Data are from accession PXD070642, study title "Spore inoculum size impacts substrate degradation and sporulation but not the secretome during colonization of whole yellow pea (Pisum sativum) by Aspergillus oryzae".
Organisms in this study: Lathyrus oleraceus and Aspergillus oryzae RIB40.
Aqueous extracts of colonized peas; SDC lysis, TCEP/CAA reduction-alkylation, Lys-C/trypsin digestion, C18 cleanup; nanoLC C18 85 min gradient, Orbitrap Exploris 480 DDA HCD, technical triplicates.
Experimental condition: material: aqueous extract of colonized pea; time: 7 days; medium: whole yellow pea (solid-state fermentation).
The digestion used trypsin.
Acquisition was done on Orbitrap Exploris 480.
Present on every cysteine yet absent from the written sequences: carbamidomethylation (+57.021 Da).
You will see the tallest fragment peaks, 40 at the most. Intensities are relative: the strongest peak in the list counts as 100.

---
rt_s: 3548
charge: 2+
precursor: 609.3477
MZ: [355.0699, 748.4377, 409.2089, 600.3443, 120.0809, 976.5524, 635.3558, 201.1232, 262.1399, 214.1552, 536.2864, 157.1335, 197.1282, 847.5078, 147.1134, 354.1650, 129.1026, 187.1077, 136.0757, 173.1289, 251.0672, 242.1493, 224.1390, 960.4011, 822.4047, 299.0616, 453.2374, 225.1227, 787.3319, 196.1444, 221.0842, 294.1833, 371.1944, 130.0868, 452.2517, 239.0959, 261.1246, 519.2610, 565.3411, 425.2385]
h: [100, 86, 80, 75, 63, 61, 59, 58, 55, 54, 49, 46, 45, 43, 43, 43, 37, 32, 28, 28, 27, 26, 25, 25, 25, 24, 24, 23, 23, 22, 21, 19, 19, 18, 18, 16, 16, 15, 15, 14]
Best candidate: QLEVLVNQFK [high, 99%]
Chemical formula: C56H92N14O16
Monoisotopic mass: 1216.6816 Da
Precursor mass error: -0.6 ppm
Explained intensity: 54%
Source protein: DNA, SC023 (AO090023000053, Q2UIH5)
Position in protein: 446-455
Marked peaks:
748.4377 → y6
600.3443 → precursor-H2O(2+)
120.0809 → F immonium
976.5524 → y8
635.3558 → y5
214.1552 → a2
536.2864 → y4
847.5078 → y7
147.1134 → y1
354.1650 → b3-NH3
129.1026 → y1-H2O
242.1493 → b2
224.1390 → b2-H2O
453.2374 → b4-NH3
225.1227 → b2-NH3
294.1833 → y2
371.1944 → b3
130.0868 → y1-NH3
452.2517 → b4-H2O
519.2610 → y4-NH3
565.3411 → b5-H2O